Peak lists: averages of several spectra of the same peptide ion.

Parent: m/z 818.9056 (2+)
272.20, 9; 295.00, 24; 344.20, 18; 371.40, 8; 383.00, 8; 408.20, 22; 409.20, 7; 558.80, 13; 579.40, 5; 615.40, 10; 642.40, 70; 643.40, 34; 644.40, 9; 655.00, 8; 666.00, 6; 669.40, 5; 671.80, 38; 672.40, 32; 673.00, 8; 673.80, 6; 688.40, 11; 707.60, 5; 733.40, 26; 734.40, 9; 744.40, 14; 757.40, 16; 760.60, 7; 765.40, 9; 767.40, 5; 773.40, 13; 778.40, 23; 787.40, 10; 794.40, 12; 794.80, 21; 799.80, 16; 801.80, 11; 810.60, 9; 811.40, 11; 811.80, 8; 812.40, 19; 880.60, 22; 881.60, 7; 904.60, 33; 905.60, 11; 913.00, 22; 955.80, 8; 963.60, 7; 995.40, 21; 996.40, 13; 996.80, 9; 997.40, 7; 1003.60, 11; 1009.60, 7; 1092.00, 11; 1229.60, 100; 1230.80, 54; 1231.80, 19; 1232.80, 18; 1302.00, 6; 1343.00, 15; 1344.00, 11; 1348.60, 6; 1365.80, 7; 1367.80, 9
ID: FM[Oxidation]IPEVFDPSSVPR
Probability: 99%
Chemical formula: C75H113N17O22S
Matched intensity: 49%
Bond coverage: 8 of 13
Order taken from the database: F1-M2, P4-E5, P9-S11, P13-R14
Assignments:
m/z 1229.60: y11
m/z 642.40: y6
m/z 671.80: y12(2+)
m/z 643.40: y6 isotope
m/z 904.60: y8
m/z 733.40: b6
m/z 295.00: b2
m/z 408.20: b3
m/z 880.60: b7
m/z 995.40: b8
m/z 757.40: y7
m/z 996.40: b8 isotope
m/z 1003.60: y9
m/z 905.60: y8 isotope
m/z 615.40: y11(2+)
m/z 734.40: b6 isotope
m/z 272.20: y2
m/z 371.40: y3
m/z 1365.80: b12
m/z 409.20: b3 isotope
m/z 881.60: b7 isotope
m/z 1348.60: b12-NH3

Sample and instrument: Sampled organism(s): Danio rerio. The data were collected using CID fragmentation. Fragment m/z values are accurate only to about 0.5.